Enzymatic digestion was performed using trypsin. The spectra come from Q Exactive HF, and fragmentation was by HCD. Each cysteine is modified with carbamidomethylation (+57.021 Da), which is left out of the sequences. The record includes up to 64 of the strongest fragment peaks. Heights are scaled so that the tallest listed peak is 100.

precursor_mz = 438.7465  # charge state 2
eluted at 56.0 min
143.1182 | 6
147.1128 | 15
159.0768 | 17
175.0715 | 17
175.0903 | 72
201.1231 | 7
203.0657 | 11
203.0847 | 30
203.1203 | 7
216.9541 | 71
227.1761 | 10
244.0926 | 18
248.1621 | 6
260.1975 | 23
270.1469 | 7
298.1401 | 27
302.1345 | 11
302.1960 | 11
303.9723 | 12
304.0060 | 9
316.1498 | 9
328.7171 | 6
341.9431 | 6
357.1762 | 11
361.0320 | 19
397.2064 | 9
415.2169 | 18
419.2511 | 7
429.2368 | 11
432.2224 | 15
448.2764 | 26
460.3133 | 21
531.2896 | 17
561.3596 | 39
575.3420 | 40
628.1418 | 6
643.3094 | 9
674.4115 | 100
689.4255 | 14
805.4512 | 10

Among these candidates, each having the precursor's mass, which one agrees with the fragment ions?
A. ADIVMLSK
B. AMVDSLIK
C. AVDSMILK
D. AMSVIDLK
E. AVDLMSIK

Selected: B, AMVDSLIK. How many b and y ions does each candidate match? 2 for A, 7 for B, 3 for C, 5 for D and 3 for E.

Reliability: high
Fragment annotation:
ion	m/z
y6	674.4115
a2	175.0903
y5	575.3420
b2	203.0847
int. DSL-H2O	298.1401
y2	260.1975
y4	460.3133
int. VDSL	415.2169
int. DS-CO	175.0715
y1	147.1128
int. VDS	302.1345
int. DSLI	429.2368
int. DS	203.0657
y7	805.4512
int. LI	227.1761
int. DSL	316.1498
int. SL	201.1231